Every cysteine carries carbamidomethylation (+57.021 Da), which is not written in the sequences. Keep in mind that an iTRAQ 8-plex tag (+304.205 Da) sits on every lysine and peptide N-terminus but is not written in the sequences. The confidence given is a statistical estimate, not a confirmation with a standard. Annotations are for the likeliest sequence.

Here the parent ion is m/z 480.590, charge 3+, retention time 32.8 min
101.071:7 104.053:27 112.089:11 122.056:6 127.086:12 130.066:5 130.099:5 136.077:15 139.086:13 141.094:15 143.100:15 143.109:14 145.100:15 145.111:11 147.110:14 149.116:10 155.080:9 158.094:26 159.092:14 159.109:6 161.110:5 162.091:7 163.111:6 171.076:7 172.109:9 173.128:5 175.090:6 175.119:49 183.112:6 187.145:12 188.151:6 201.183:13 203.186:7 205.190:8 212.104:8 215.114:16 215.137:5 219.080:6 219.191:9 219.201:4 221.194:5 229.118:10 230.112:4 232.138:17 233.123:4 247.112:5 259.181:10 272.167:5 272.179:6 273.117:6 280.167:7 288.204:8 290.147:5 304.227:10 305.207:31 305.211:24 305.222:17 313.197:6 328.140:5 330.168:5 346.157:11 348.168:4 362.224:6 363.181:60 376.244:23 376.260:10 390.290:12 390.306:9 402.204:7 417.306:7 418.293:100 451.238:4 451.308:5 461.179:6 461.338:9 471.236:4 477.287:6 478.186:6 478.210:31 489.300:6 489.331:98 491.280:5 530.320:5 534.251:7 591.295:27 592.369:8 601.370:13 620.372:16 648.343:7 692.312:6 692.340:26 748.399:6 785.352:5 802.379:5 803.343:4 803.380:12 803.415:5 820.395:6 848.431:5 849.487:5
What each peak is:
ion	m/z
b1	418.293
b2	489.331
y3	363.181
y1	175.119
y4	478.210
y5	591.295
Imm-M	104.053
y1-NH3	158.094
y6	692.340
intact tag	305.211
y2	232.138
y2-NH3	215.114
b3	620.372
internal TL-CO	187.145
y7-NH3	803.380
y3-NH3	346.157
internal LD	229.118
a2	461.338
a1	390.306
internal QT-H2O	212.104
a3	592.369
Imm-Q	101.071
y4-NH3	461.179
y7	820.395
internal TLD	330.168
internal TL	215.137
b5	849.487
y7-H2O	802.379
internal QT	230.112
Putative peptide: IAMQTLDMGR (prob. 99%)
Molecular formula: C53[13C]7H106N17[15N]O18S2 | Theoretical neutral mass: 1438.7579 Da | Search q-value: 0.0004 | Protein: short-chain acyl-CoA dehydrogenase (ACADS, A0ABI7YVI9) | Species: Felis catus | Order taken from the database: none

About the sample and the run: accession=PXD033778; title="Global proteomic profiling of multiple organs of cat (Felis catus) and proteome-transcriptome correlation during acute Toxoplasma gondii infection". The sample originates from Felis catus. Experimental condition: time: 7 days post-infection. Cleavage enzyme: trypsin. Instrument for these spectra: TripleTOF 5600.